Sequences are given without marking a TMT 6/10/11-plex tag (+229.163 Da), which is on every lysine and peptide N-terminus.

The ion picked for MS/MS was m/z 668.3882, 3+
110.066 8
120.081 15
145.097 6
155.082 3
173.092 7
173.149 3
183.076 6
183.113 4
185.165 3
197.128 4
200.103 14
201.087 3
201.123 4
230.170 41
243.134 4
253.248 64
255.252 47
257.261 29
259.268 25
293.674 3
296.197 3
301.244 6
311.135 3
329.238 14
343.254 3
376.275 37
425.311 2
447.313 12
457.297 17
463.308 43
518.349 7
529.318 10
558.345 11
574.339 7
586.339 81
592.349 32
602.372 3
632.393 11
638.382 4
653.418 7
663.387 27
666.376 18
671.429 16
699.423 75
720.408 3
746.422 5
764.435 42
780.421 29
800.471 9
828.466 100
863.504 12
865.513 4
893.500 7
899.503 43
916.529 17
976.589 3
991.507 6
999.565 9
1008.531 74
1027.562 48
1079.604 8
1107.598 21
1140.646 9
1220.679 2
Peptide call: VQEIEAQLVTAESK
Certainty: confident
Modifications: only the fixed ones
Molecular formula: C82[13C]8H153N19[15N]2O29
Error: +3.8 ppm
Cleavages seen: 13 of 13
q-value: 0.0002
Taxon: Pisum sativum
Order not shown by the fragments: none
Peak labels:
m/z 145.097: internal-TA-28
m/z 155.082: internal-TA-18
m/z 173.092: internal-TA
m/z 183.076: internal-EA-18
m/z 183.113: internal-VT-18
m/z 200.103: internal-AQ
m/z 201.087: internal-EA
m/z 201.123: internal-VT
m/z 230.170: whole tag
m/z 243.134: internal-EI
m/z 301.244: a1
m/z 329.238: b1
m/z 376.275: y1
m/z 457.297: b2
m/z 463.308: y2
m/z 558.345: a3
m/z 574.339: y3-18
m/z 586.339: b3
m/z 592.349: y3
m/z 663.387: y4
m/z 671.429: a4
m/z 699.423: b4
m/z 746.422: y5-18
m/z 764.435: y5
m/z 800.471: a5
m/z 828.466: b5
m/z 863.504: y6
m/z 899.503: b6
m/z 976.589: y7
m/z 999.565: a7
m/z 1027.562: b7
m/z 1140.646: b8

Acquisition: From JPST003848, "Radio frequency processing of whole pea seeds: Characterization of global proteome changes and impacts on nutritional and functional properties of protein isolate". The sample was taken from Lathyrus oleraceus subsp. oleraceus. Sample conditions: material: seed protein isolate. Protease for the digest: trypsin. MS instrument: Q Exactive.